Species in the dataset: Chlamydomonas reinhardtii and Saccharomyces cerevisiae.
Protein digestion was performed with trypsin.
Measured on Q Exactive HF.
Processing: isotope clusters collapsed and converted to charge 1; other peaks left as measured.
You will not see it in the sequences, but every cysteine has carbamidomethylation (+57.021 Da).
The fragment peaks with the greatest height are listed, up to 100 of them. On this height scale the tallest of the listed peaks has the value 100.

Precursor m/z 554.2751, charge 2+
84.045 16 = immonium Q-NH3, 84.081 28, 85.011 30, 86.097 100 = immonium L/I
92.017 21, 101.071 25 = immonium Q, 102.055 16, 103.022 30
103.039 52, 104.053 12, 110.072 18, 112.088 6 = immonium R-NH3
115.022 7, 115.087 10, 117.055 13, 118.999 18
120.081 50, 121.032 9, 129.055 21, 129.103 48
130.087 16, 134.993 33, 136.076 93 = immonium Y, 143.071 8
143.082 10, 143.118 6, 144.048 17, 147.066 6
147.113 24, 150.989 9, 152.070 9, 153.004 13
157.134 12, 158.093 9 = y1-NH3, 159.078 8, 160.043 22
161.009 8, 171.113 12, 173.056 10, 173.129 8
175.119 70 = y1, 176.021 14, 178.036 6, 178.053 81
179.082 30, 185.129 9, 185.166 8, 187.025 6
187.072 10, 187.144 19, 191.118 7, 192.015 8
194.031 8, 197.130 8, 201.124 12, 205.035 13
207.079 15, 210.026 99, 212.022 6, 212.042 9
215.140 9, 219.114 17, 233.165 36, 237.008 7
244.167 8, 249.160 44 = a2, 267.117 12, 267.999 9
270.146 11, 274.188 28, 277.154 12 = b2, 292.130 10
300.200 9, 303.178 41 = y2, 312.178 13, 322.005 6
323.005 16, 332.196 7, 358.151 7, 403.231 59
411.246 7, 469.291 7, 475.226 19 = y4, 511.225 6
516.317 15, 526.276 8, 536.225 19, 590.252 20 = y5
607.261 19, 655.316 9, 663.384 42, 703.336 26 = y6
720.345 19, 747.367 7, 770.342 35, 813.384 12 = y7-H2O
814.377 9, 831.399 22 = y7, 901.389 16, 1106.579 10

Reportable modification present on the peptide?
No.

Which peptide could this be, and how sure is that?
LYQIDGDQR
Confidence: very high

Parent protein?
Protein kinase C-like 1 (PKC1, P24583, Saccharomyces cerevisiae), residues 143 to 151.

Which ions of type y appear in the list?
y1, y2, y4, y5, y6 and y7.